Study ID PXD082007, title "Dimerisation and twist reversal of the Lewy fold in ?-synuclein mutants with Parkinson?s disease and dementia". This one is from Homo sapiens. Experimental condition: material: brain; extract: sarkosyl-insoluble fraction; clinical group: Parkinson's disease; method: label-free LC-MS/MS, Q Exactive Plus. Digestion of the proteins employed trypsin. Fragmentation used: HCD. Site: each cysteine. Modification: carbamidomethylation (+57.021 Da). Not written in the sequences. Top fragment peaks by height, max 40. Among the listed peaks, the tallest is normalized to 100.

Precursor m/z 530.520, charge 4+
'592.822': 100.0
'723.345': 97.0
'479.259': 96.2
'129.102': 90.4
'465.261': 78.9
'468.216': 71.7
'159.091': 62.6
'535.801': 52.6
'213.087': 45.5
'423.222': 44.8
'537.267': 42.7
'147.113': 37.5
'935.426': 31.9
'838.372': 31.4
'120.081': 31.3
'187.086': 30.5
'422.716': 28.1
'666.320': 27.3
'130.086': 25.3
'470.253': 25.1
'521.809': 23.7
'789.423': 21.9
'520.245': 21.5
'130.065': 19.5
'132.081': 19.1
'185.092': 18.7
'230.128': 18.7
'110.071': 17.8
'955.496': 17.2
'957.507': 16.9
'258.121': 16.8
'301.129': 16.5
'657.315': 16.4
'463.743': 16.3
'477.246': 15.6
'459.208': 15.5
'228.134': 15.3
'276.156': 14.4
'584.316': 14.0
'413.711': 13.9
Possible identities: {"TKENRQSIINPDWNFEK": "secure, 99%"}
Chemical formula: C93H143N27O30 | Explained intensity: 75% | Backbone bonds with an ion: 10 of 16 | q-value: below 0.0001 | Protein match: Vesicle-fusing ATPase (NSF, P46459) | Protein's organism: Homo sapiens
Explained peaks: 147.113 [y1]; 276.156 [y2]; 423.222 [y3]; 537.267 [y4]; 723.345 [y5]; 838.372 [y6]; 935.426 [y7]; 468.216 [y7^2+]; 422.716 [b7^2+]; 957.507 [b8]; 479.259 [b8^2+]; 535.801 [b9^2+]; 592.822 [b10^2+]; 129.102 [y1-H2O]; 130.086 [y1-NH3]; 520.245 [y4-NH3]; 459.208 [y7-H2O^2+]; 413.711 [b7-H2O^2+]; 470.253 [b8-H2O^2+]; 185.092 [internal-PD-CO]; 213.087 [internal-PD]; 228.134 [internal-IN]; 301.129 [internal-WN]; 120.081 [F immonium]; 159.091 [W immonium]